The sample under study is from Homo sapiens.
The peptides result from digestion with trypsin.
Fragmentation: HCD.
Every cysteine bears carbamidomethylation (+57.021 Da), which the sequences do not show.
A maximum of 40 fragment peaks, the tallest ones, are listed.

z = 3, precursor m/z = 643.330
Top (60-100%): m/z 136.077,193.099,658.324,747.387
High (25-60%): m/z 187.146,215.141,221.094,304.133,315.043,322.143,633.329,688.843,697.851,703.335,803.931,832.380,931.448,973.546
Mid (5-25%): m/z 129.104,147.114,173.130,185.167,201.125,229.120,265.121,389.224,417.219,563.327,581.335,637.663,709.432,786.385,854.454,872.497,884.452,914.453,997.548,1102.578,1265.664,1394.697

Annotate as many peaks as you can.
129.104: y1-H2O | 136.077: imm Y | 147.114: y1 | 187.146: internal TL-CO | 193.099: internal GY-CO | 201.125: internal VE-CO | 215.141: internal TL | 221.094: internal GY | 229.120: internal VE | 265.121: internal YT | 304.133: b3-H2O | 322.143: b3 | 417.219: b4-H2O | 563.327: b5 | 637.663: p-NH3^3 | 703.335: y5 | 747.387: y12^2 | 803.931: y13^2 | 832.380: y6 | 884.452: b8 | 931.448: y7 | 997.548: b9

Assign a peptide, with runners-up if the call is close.
  TGYLKGYTLVEYETYK [99%]

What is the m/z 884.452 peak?
Peak m/z 884.452 -> b8: the first 8 residues (TGYLKGYT), charge 1+.

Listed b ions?
b3, b5, b8 and b9.